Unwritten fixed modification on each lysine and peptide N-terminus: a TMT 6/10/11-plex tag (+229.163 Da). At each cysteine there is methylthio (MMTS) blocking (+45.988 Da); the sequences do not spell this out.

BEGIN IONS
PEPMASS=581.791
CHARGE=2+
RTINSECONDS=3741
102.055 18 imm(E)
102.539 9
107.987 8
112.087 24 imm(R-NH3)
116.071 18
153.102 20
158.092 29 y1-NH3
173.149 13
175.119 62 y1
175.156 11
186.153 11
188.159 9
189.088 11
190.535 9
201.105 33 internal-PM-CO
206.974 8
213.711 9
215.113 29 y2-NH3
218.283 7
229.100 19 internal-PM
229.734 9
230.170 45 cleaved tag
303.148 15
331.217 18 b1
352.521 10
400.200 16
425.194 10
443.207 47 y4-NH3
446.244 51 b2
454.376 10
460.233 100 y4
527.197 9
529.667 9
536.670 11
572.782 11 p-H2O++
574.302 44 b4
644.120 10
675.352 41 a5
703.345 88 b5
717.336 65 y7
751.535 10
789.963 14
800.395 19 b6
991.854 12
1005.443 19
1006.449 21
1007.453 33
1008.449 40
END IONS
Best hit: TDAGEPMGR 99%
Modified residues: only the fixed ones | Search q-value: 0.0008 | Source protein: Heat shock protein HSP 90-alpha (HSP90AA1, P30946) | Position in protein: 174-182 | Order not shown by the fragments: A3-G4, M7-G8

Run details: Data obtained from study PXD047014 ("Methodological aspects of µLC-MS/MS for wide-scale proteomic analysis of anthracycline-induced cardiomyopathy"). The biological source of the sample is Oryctolagus cuniculus. Conditions of this sample: strain: New Zealand White; material: left ventricular myocardium; tmt channels: daunorubicin-treated and saline control, 3 animals each. The enzyme used for digestion was trypsin. Acquisition: HCD on Q Exactive.